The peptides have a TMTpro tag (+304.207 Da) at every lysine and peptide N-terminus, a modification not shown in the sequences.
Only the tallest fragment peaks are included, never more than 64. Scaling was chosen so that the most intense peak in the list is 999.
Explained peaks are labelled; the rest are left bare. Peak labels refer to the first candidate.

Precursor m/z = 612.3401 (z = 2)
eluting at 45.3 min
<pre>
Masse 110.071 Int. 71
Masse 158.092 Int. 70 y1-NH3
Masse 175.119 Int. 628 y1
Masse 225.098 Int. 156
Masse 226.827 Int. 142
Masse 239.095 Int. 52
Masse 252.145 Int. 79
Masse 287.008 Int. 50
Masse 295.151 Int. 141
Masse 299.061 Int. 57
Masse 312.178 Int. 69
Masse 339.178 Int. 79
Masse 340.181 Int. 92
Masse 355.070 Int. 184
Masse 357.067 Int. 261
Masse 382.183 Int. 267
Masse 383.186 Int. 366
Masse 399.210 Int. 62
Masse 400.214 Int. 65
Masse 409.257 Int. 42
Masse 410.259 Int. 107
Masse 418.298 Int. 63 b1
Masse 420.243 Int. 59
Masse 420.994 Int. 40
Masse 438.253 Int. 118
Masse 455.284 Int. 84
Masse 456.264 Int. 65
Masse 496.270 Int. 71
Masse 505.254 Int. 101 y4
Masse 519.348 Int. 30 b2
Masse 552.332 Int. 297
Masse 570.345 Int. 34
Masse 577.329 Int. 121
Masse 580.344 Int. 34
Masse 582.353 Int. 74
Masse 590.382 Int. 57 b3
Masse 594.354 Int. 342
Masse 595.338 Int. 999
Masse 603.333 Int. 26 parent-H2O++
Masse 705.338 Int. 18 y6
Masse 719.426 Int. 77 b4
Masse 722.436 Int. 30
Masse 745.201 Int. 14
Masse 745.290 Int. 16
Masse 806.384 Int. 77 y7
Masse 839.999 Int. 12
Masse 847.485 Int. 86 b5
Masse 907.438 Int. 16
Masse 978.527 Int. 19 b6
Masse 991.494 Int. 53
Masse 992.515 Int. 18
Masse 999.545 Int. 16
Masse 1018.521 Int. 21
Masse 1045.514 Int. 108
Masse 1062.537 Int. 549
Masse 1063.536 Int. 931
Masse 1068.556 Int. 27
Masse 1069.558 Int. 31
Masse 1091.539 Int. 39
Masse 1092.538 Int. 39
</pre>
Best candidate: ITAEQMAR (confidence 99%)
Calculated mass: 1222.6664 Da
Precursor error: -0.7 ppm
Matched intensity: 16%
Bond coverage: 7 of 7
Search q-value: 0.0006
Species: Bdellovibrio bacteriovorus

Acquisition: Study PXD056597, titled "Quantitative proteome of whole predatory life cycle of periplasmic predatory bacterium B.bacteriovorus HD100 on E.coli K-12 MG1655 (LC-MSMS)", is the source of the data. Derived from Bdellovibrio bacteriovorus HD100. Sample conditions: strain: HD100 and K-12 MG1655; material: cell pellet; genotype: wild type; medium: Ca/HEPES buffer. Digestion of the proteins employed trypsin. Spectra were acquired on Orbitrap Fusion Lumos.